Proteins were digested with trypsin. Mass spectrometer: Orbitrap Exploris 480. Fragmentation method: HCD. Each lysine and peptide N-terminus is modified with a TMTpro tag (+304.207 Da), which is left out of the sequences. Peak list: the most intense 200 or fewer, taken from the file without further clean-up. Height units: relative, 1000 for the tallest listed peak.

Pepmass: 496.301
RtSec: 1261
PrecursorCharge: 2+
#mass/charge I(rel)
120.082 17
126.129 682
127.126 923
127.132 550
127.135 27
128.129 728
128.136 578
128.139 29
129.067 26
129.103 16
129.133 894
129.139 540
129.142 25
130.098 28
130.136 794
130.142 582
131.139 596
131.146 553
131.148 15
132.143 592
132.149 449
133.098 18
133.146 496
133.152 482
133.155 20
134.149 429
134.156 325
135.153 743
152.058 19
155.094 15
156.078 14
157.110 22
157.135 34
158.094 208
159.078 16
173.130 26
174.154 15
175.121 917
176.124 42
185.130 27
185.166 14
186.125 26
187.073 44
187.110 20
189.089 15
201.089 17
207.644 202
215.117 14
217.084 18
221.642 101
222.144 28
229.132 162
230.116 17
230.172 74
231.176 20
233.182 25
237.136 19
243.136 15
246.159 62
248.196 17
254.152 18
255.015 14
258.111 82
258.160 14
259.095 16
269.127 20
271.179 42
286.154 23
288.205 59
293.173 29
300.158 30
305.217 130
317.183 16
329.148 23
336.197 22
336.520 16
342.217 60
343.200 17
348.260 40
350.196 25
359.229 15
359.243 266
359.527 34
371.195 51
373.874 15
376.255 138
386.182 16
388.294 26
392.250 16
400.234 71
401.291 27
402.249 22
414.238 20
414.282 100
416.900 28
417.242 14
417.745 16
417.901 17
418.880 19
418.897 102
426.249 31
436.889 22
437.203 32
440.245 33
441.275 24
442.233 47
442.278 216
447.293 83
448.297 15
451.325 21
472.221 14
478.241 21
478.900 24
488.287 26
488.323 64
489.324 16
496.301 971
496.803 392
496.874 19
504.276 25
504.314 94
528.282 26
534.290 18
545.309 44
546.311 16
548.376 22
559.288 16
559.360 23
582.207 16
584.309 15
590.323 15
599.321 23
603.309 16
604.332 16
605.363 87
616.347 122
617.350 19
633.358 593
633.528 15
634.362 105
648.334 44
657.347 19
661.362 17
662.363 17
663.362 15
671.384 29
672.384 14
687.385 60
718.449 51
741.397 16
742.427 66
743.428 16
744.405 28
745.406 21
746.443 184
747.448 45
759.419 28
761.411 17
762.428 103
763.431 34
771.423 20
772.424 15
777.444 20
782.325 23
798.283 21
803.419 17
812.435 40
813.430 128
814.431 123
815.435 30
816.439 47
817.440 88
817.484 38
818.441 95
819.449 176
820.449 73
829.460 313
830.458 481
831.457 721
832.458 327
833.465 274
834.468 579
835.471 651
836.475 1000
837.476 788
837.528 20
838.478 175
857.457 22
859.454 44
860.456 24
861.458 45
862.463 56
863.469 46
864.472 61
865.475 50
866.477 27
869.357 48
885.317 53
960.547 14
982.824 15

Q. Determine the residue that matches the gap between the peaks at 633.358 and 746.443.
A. It works out to 113.085, which fits leucine or isoleucine (L/I) (residue mass 113.084).

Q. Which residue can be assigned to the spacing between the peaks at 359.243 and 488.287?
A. Delta = 129.044; match: glutamate (E) (residue mass 129.043).

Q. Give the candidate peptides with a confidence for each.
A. AAGELAR, near certain

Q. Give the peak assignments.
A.
ion	m/z
tag reporter	126.13
tag reporter	127.13
tag reporter	127.13
tag reporter	127.14
tag reporter	128.13
tag reporter	128.14
tag reporter	128.14
tag reporter	129.13
tag reporter	129.14
tag reporter	129.14
tag reporter	130.14
tag reporter	130.14
tag reporter	131.14
tag reporter	131.15
tag reporter	131.15
tag reporter	132.14
tag reporter	132.15
tag reporter	133.15
tag reporter	133.15
tag reporter	133.16
tag reporter	134.15
tag reporter	134.16
tag reporter	135.15
y1-H2O+	157.11
y1-NH3+	158.09
y1+	175.12
y1+ M+1	176.12
y2-NH3+	229.13
y2+	246.16
internal AGE	258.11
internal GEL	300.16
tag ion	305.22
y3-NH3+	342.22
a1+	348.26
y3+	359.24
internal AGEL	371.20
b1+	376.26
b2+	447.29
b2+ M+1	448.30
y4+	488.29
p++	496.30
p++ M+1	496.80
b3+	504.31
y5-NH3+	528.28
y5+	545.31
y5+ M+1	546.31
y6-NH3+	599.32
a4+	605.36
y6+	616.35
y6+ M+1	617.35
b4+	633.36
b4+ M+1	634.36
a5+	718.45
b5+	746.44
b5+ M+1	747.45
b6+	817.48